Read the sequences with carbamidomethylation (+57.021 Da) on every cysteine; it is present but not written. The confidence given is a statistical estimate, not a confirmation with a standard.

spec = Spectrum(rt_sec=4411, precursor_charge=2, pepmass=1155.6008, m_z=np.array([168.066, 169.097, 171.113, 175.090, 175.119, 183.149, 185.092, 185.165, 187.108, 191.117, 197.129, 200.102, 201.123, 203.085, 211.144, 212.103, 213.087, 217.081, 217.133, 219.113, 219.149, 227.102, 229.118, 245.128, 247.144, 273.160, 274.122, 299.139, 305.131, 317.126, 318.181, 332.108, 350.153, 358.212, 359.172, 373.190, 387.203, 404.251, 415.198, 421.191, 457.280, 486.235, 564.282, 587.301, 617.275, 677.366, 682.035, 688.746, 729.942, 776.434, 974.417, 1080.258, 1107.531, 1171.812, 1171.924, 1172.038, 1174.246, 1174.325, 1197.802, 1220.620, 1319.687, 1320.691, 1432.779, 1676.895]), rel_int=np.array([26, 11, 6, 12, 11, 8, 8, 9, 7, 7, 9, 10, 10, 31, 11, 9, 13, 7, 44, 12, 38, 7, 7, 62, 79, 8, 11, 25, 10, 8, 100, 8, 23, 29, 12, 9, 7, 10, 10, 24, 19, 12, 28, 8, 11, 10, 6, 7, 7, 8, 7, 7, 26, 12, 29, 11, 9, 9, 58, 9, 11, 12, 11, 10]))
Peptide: VFAMANPFIVISEDVLCSAVK
Assignment confidence: 0.99
Chemical formula: C105H168N24O30S2
Error: +3.1 ppm
Share of listed intensity explained: 47%
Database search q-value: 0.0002
Precursor neutral mass: 2309.187 Da
Stretches of unproven order: V1-F2, M4-N6, P7-F8, S12-D14, S18-K21
Labelled peaks: 404.251 -> y4 | 564.282 -> y5 | 677.366 -> y6 | 776.434 -> y7 | 1107.531 -> y10 | 1220.620 -> y11 | 1319.687 -> y12 | 1432.779 -> y13 | 1676.895 -> y15 | 247.144 -> b2 | 318.181 -> b3 | 617.275 -> b6-NH3 | 219.149 -> a2 | 274.122 -> internal AMA | 317.126 -> internal MAN | 332.108 -> internal SED | 350.153 -> internal FAM | 358.212 -> internal PFI | 359.172 -> internal NPF | 373.190 -> internal VLC | 421.191 -> internal FAMA | 457.280 -> internal PFIV | 1320.691 -> y12 M+1

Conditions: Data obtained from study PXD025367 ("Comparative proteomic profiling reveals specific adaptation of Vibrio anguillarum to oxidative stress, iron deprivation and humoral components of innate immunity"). Sample details: organism: Vibrio anguillarum. The protein sample was treated with trypsin for digestion. Acquisition details: instrument Q Exactive, fragmentation HCD.